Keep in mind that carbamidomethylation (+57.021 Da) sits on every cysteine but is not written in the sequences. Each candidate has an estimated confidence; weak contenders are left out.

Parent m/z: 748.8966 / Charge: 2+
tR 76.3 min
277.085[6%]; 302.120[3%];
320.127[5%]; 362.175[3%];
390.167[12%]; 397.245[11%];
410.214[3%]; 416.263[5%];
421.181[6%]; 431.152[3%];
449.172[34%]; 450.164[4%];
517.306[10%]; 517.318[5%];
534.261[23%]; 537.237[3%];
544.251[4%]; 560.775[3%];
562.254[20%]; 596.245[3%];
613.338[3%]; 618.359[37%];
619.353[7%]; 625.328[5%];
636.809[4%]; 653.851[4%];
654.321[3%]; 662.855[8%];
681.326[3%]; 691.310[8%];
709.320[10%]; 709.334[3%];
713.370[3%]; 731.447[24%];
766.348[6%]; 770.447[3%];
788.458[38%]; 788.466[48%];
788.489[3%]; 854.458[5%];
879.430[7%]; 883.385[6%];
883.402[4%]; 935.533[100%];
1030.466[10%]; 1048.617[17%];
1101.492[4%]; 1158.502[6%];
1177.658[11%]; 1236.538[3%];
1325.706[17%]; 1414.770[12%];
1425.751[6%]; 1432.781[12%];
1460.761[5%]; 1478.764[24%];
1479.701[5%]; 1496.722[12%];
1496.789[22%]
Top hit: ATM(ox)EIFGLTTQLR 99%
PTMs: oxidation on M3; Formula: C65H109N17O21S; Calculated monoisotopic mass: 1495.7705 Da; Mass error: +5.5 ppm; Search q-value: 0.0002; Observed mass: 1495.779 Da; Order not shown by the fragments: Q11-R13
Matched peaks: M(ox)E internal (277.085); b3-H2O (302.120); b3 (320.127); y3 (416.263); b4-H2O (431.152); b4 (449.172); y4 (517.306); a5 (534.261); M(ox)EIF internal (537.237); b5-H2O (544.251); b5 (562.254); y5 (618.359); y11-H2O²⁺ (653.851); y11²⁺ (662.855); a6 (681.326); b6-H2O (691.310); b6 (709.320); y12²⁺ (713.370); y6 (731.447); b7 (766.348); y7-H2O (770.447); y7 (788.466); b8 (879.430); y8 (935.533); y9 (1048.617); y10 (1177.658); y12 (1425.751); parent (1496.789)

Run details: Peptides were produced with trypsin as the protease. Instrument | timsTOF HT.